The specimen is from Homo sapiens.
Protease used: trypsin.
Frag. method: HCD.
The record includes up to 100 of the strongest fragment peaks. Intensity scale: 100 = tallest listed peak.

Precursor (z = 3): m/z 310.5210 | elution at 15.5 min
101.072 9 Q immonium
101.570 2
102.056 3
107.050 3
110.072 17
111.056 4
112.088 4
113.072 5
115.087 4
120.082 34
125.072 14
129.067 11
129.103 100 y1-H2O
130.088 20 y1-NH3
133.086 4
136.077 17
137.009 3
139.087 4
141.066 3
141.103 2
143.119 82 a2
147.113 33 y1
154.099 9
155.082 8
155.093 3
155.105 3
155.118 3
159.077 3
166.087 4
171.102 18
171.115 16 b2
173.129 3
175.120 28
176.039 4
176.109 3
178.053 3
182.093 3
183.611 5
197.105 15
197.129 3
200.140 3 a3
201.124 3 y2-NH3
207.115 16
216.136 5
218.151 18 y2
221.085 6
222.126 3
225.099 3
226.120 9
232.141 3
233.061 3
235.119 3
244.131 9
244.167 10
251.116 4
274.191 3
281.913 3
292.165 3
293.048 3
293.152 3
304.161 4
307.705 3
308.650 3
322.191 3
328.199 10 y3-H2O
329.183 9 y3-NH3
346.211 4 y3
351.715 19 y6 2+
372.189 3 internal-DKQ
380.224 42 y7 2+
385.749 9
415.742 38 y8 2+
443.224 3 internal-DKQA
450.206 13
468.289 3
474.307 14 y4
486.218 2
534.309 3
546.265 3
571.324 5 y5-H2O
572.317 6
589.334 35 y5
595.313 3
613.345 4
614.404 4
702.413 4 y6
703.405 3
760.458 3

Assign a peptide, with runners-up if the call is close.
#1 VAGLDKQAK: 0.99

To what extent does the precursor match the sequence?
Calculated m/z: 310.5187; error: +7.5 ppm.

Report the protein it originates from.
Mitochondrial ornithine transporter 1 (SLC25A15, Q9Y619), residues 95 to 103.